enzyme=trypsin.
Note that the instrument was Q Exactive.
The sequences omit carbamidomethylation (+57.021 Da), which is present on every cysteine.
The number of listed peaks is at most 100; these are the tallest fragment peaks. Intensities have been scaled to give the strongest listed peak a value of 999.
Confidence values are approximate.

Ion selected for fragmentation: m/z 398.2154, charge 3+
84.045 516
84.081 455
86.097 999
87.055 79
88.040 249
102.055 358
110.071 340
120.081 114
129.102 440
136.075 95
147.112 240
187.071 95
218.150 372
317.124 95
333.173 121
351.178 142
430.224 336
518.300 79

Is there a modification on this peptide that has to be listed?
Modifications to report: none.

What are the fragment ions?
84.045 [immonium E-H2O]; 84.081 [immonium K-NH3]; 86.097 [immonium L/I]; 87.055 [a1]; 88.040 [immonium D]; 102.055 [immonium E]; 110.071 [immonium H]; 129.102 [y1-H2O]; 147.112 [y1]; 187.071 [internal GE]; 218.150 [y2]; 333.173 [y3]; 351.178 [b3]; 430.224 [y4]

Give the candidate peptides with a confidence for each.
#1 NVHIIGEPDAK, 0.99

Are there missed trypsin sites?
Count: 0.

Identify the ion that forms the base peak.
It is immonium L/I at m/z 86.097: the immonium ion of leucine or isoleucine.

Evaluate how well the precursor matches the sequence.
theoretical_mz=398.2155; error=-0.3 ppm.